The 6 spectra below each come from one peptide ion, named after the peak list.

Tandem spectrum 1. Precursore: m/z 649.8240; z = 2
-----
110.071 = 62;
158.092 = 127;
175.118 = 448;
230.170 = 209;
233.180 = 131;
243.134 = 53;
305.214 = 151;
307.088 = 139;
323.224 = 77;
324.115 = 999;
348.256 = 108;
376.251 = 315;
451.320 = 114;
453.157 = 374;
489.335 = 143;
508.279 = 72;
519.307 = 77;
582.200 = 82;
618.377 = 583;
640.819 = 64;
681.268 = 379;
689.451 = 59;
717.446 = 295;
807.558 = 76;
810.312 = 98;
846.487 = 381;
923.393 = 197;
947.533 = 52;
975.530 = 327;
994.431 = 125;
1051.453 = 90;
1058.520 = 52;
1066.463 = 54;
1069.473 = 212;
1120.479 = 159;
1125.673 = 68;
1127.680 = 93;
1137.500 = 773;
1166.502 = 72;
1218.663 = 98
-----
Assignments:
158.09,y1-NH3
175.12,y1
243.13,int LE
305.21,intact tag
307.09,y2-NH3
324.12,y2
348.26,a1
376.25,b1
453.16,y3
489.34,b2
582.20,y4
618.38,b3
640.82,precursor-H2O²⁺
681.27,y5
689.45,a4
717.45,b4
810.31,y6
846.49,b5
923.39,y7
947.53,a6
975.53,b6
Top candidate: [+304.2071]-ALEVEEC[+45.9877]R
Est. probability: 0.90

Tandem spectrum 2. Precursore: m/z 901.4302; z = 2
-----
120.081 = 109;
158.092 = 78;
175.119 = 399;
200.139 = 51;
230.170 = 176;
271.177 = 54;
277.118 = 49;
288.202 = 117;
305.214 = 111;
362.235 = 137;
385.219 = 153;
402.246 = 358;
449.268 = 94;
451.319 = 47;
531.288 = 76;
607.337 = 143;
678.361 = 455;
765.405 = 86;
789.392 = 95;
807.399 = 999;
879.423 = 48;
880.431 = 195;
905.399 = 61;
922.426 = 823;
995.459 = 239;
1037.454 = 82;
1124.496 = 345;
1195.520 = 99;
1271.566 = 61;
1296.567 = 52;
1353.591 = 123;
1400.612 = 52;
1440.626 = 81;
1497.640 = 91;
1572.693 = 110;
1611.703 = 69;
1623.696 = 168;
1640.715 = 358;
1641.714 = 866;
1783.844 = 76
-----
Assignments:
120.08,Imm-F
158.09,y1-NH3
175.12,y1
271.18,y2-NH3
277.12,int EF
288.20,y2
305.21,intact tag
362.24,b1
385.22,y3-NH3
402.25,y3
449.27,b2
531.29,y4
607.34,b4
765.41,b6
789.39,y6-H2O
807.40,y6
880.43,b7
905.40,y7-NH3
922.43,y7
995.46,b8
1037.45,y8
1124.50,b9
1195.52,y10
1271.57,b10
1296.57,y11
1353.59,y12
1400.61,b11
1440.63,y13
1497.64,b12-NH3
Top candidate: [TMTpro]-GSGTASDDEFENLR
Est. probability: 0.99
Calculated mass: 1800.8451 Da | Error: +0.4 ppm | Intensity explained: 69% | Order not shown by the fragments: A5-S6

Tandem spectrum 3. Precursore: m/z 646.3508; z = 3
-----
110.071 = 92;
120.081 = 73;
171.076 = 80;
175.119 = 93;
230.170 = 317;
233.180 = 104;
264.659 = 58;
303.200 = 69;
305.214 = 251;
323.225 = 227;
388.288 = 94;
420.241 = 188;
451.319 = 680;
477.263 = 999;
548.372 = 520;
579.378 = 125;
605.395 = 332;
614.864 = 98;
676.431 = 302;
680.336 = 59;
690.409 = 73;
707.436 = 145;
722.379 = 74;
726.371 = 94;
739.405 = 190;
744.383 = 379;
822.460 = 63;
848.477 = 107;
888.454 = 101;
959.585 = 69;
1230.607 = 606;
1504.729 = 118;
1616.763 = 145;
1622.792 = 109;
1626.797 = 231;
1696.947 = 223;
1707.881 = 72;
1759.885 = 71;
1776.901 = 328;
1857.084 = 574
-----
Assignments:
120.08,Imm-F
305.21,intact tag
451.32,y1
579.38,y2
690.41,y3-NH3
707.44,y3
722.38,b3-NH3
739.41,b3
822.46,y4
1230.61,b7
Top candidate: [TMTpro]-YRDQFTDQQK[TMTpro]
Est. probability: 0.99
Calculated mass: 1936.0300 Da | Error: +0.3 ppm | Intensity explained: 27% | Order not shown by the fragments: Y1-D3, Q4-T6

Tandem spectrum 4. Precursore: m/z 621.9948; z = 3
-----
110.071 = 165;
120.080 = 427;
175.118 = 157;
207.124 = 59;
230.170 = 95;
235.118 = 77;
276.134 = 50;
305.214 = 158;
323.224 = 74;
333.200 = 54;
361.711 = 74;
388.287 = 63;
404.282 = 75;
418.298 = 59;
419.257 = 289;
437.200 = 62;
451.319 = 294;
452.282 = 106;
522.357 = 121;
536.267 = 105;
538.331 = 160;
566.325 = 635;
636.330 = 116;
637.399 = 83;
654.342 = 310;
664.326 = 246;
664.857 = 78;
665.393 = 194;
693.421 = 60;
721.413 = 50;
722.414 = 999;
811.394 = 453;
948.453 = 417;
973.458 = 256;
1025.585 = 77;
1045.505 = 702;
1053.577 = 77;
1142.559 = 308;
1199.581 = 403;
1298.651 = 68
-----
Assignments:
110.07,Imm-H
120.08,Imm-F
175.12,y1
207.12,int PH-CO
235.12,int PH
276.13,int FQ
305.21,intact tag
419.26,b1
437.20,y3
536.27,y4
538.33,a2
566.33,b2
637.40,a3
664.33,y5
664.86,b9²⁺
665.39,b3
722.41,b4
811.39,y6
948.45,y7
1025.59,a7
1045.51,y8
1053.58,b7
1142.56,y9
1199.58,y10
1298.65,y11
Top candidate: [+304.2071]-NFVGPPHFQVIC[+45.9877]R
Est. probability: 0.90

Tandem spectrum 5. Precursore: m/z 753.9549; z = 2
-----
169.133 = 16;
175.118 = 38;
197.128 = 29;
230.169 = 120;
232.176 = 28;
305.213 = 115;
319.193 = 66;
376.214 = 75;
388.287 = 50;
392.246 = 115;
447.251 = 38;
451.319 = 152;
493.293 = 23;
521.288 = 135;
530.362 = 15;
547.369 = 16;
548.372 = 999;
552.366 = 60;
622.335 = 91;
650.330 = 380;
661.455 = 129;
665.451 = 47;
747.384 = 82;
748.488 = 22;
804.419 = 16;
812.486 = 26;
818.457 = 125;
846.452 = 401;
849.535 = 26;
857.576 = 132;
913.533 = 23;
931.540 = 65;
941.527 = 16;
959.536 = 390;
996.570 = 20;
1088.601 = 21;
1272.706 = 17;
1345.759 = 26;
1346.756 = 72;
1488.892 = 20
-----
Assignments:
169.13,int PV-CO
197.13,int PV
305.21,intact tag
392.25,b1
451.32,y1
493.29,a2
521.29,b2
530.36,y2-H2O
548.37,y2
622.34,a3
650.33,b3
661.46,y3
747.38,b4
818.46,a5
846.45,b5
857.58,y5
931.54,a6
941.53,b6-H2O
959.54,b6
Top candidate: [TMTpro]-SEEPVIPK[TMTpro]
Est. probability: 0.99
Calculated mass: 1505.8950 Da | Error: +0.1 ppm | Intensity explained: 81% | Order not shown by the fragments: none

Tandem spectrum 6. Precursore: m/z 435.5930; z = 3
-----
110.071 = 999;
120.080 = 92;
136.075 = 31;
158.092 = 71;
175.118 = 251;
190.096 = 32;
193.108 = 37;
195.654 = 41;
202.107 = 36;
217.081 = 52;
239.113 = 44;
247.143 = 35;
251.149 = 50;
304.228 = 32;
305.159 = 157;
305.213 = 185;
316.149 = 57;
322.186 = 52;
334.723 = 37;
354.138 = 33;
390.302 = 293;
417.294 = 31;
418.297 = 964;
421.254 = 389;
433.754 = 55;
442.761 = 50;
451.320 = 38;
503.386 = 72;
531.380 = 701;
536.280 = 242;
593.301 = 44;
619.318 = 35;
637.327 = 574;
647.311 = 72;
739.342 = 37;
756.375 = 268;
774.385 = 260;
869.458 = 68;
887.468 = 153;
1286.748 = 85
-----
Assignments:
110.07,Imm-H
120.08,Imm-F
158.09,y1-NH3
175.12,y1
217.08,int TD
239.11,int HT
247.14,int VF
251.15,int IH
305.16,y2-NH3
305.21,intact tag
316.15,int TDV
322.19,y2
334.72,b3²⁺
354.14,int HTD
390.30,a1
418.30,b1
421.25,y3
433.75,b5-H2O²⁺
442.76,b5²⁺
503.39,a2
531.38,b2
536.28,y4
619.32,y5-H2O
637.33,y5
756.38,y6-H2O
774.39,y6
869.46,y7-H2O
887.47,y7
Top candidate: [TMTpro]-IIHTDVFR
Est. probability: 0.99
Calculated mass: 1303.7573 Da | Error: -0.1 ppm | Intensity explained: 92% | Order not shown by the fragments: none

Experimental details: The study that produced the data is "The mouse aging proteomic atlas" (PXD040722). Species: Mus musculus. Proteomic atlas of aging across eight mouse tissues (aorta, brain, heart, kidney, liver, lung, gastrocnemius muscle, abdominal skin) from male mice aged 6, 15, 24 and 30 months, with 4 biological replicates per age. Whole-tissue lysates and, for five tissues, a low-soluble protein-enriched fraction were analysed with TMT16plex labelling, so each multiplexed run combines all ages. Proteolysis was carried out with trypsin. Spectrometer: Orbitrap Fusion Lumos.